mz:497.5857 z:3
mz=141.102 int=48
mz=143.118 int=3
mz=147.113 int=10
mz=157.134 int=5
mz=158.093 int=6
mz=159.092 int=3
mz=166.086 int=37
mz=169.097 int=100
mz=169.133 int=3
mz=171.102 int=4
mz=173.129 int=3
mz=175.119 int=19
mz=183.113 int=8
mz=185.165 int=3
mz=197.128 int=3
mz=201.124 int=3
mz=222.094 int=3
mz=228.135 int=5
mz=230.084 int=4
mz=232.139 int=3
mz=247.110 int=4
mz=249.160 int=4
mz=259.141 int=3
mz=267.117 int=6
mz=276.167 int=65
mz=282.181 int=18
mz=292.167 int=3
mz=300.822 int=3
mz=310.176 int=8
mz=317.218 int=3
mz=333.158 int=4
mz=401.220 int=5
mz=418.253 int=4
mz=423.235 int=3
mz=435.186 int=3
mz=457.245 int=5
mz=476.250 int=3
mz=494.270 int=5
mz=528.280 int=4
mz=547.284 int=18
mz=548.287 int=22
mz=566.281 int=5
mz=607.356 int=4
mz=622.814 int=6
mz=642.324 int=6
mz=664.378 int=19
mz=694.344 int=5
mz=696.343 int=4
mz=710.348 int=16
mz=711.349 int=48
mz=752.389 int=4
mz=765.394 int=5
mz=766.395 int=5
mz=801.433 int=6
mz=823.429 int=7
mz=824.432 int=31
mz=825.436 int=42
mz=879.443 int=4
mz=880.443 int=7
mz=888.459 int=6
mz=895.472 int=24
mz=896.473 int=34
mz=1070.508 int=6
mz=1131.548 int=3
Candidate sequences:
1. VM[Oxidation]LDQSHGLATFR | 0.90
PTMs: oxidation on M2 | Formula: C64H103N19O20S | Mass error: +0.3 ppm | Share of listed intensity explained: 14% | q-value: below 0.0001 | Precursor neutral mass: 1489.735 Da | Order not shown by the fragments: D4-Q5, T11-F12
Peaks accounted for:
mz=141.102 int=48 [none]
mz=143.118 int=3 [none]
mz=147.113 int=10 [none]
mz=157.134 int=5 [none]
mz=158.093 int=6 [y1-NH3]
mz=159.092 int=3 [none]
mz=166.086 int=37 [none]
mz=169.097 int=100 [none]
mz=169.133 int=3 [none]
mz=171.102 int=4 [none]
mz=173.129 int=3 [none]
mz=175.119 int=19 [y1]
mz=183.113 int=8 [b2-CH4SO]
mz=185.165 int=3 [none]
mz=197.128 int=3 [none]
mz=201.124 int=3 [none]
mz=222.094 int=3 [none]
mz=228.135 int=5 [none]
mz=230.084 int=4 [none]
mz=232.139 int=3 [none]
mz=247.110 int=4 [b2]
mz=249.160 int=4 [none]
mz=259.141 int=3 [none]
mz=267.117 int=6 [none]
mz=276.167 int=65 [none]
mz=282.181 int=18 [none]
mz=292.167 int=3 [none]
mz=300.822 int=3 [none]
mz=310.176 int=8 [none]
mz=317.218 int=3 [none]
mz=333.158 int=4 [none]
mz=401.220 int=5 [y7++]
mz=418.253 int=4 [none]
mz=423.235 int=3 [y3]
mz=435.186 int=3 [none]
mz=457.245 int=5 [none]
mz=476.250 int=3 [prec-CH4SO+++]
mz=494.270 int=5 [y4]
mz=528.280 int=4 [none]
mz=547.284 int=18 [none]
mz=548.287 int=22 [none]
mz=566.281 int=5 [y10++]
mz=607.356 int=4 [y5]
mz=622.814 int=6 [y11++]
mz=642.324 int=6 [none]
mz=664.378 int=19 [y6]
mz=694.344 int=5 [none]
mz=696.343 int=4 [y12++]
mz=710.348 int=16 [none]
mz=711.349 int=48 [none]
mz=752.389 int=4 [none]
mz=765.394 int=5 [none]
mz=766.395 int=5 [none]
mz=801.433 int=6 [y7]
mz=823.429 int=7 [none]
mz=824.432 int=31 [none]
mz=825.436 int=42 [none]
mz=879.443 int=4 [none]
mz=880.443 int=7 [none]
mz=888.459 int=6 [y8]
mz=895.472 int=24 [none]
mz=896.473 int=34 [none]
mz=1070.508 int=6 [none]
mz=1131.548 int=3 [y10]
Probable co-eluting peptide: MYKEEGLNAFYK (3+, m/z 498.24): 147.113 = y1, 310.176 = y2, 457.245 = y3, 528.280 = y4, 642.324 = y5, 1070.508 = y9

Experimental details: The sample analysed here came from Rattus norvegicus. Sample conditions: strain: Sprague-Dawley; material: liver; treatment: disulfiram; dose: 100 mg/kg body weight; medium: standard diet; time: 12 weeks. For digestion, trypsin was used. Recorded with HCD fragmentation (instrument: Q Exactive).